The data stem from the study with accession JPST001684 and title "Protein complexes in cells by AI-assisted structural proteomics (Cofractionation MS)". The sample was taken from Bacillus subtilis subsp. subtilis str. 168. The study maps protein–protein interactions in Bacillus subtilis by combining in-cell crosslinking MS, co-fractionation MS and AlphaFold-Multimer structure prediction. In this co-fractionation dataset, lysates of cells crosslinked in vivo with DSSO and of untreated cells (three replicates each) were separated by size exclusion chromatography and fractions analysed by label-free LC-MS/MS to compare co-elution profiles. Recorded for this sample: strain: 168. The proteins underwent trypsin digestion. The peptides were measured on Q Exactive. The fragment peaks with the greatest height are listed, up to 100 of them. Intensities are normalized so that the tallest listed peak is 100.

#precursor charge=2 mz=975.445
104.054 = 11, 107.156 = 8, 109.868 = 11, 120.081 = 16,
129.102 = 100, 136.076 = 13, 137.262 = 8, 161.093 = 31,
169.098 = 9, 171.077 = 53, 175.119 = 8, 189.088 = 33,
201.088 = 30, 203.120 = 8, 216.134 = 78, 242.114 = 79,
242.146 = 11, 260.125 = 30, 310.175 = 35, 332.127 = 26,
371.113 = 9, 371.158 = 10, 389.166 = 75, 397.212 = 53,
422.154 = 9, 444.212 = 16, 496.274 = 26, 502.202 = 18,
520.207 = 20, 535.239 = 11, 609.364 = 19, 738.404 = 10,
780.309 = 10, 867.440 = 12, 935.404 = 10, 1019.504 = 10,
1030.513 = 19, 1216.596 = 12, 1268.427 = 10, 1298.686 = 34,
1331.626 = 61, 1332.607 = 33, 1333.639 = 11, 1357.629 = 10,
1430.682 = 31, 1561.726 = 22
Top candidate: TSAEMVDWYEELVSKY (confidence 99%)
Mods: none
Molecular formula: C88H128N18O30S
Monoisotopic mass: 1948.8764 Da
Explained intensity: 71%
Cleavages seen: 13 of 15
Protein: Enolase (eno, P37869)
Taxon: Bacillus subtilis
Cleavage: one end was not made by the enzyme
Marked peaks: 104.05 (imm M), 136.08 (imm Y), 161.09 (a2), 171.08 (b2-H2O), 189.09 (b2), 201.09 (int. AE), 216.13 (int. SK), 242.11 (b3-H2O), 260.13 (b3), 310.18 (y2), 332.13 (int. AEM), 371.16 (b4-H2O), 389.17 (b4), 397.21 (y3), 422.15 (int. YEE), 496.27 (y4), 502.20 (b5-H2O), 520.21 (b5), 535.24 (int. YEEL), 609.36 (y5), 738.40 (y6), 867.44 (y7), 1030.51 (y8), 1216.60 (y9), 1331.63 (y10), 1430.68 (y11), 1561.73 (y12)